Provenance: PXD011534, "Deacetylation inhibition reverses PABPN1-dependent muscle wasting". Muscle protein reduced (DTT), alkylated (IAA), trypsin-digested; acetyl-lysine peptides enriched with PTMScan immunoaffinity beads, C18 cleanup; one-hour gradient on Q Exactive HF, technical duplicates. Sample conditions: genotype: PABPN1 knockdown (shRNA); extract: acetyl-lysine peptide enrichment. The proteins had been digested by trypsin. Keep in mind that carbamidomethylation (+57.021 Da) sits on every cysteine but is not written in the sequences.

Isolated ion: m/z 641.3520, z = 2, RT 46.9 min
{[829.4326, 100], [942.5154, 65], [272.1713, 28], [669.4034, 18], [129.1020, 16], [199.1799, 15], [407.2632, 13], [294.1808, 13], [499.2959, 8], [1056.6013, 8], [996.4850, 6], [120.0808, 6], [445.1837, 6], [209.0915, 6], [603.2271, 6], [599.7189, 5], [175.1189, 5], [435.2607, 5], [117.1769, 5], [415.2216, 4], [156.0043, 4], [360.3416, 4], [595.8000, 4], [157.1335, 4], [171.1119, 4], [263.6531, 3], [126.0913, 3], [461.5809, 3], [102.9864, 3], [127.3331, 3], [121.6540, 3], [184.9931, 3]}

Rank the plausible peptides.
- EPIICK[+42.0106]NIPR 99%

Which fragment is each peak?
imm. K(ac)-NH3 at 126.09, y1 at 175.12, b2-H2O at 209.09, y2 at 272.17, y6²⁺ at 415.22, b4-H2O at 435.26, int CK[+42.0106]N at 445.18, y4 at 499.30, y5 at 669.40, y6 at 829.43, y7 at 942.52